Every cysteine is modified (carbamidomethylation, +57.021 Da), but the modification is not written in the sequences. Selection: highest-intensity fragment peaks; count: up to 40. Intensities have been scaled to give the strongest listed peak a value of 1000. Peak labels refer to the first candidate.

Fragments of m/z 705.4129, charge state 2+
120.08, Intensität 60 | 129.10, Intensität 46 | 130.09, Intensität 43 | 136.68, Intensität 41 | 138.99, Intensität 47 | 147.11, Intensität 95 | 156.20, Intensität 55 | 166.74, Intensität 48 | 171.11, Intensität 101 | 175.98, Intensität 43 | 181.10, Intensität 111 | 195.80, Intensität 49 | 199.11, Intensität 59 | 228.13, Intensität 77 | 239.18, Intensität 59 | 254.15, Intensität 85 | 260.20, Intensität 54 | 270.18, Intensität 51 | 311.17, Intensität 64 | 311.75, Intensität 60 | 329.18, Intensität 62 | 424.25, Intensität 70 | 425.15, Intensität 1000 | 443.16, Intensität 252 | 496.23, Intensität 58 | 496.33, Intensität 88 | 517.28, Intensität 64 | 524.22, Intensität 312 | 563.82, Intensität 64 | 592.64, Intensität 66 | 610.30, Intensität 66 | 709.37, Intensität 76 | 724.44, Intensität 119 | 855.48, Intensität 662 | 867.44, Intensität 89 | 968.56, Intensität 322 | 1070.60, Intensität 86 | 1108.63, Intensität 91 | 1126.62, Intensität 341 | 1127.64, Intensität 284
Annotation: 147.11 (y1) | 260.20 (y2) | 496.33 (y4) | 724.44 (y6) | 855.48 (y7) | 968.56 (y8) | 1126.62 (y10) | 563.82 (y10^2+) | 171.11 (b2) | 129.10 (y1-H2O) | 130.09 (y1-NH3) | 1108.63 (y10-H2O) | 424.25 (b5-H2O) | 517.28 (b10-H2O^2+) | 228.13 (internal-GIG)
Possible peptides:
1. LGIGTLMVEHVLK, very high
Mods: none
Mass error: +0.0 ppm
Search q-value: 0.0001
Residues whose order the peaks leave open: L1-G2, G4-T5, V8-E9, H10-V11

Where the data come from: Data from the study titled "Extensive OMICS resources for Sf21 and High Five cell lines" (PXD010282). Species in the dataset: Spodoptera frugiperda and Trichoplusia ni. Experimental condition: strain: High Five; material: cells; extract: tryptic peptides, high pH reversed-phase prefractionated; method: MaxQuant Andromeda peak list, HCD FTMS. Digestion protease: trypsin. Fragments with a clear isotope pattern were recalculated as singly charged ions.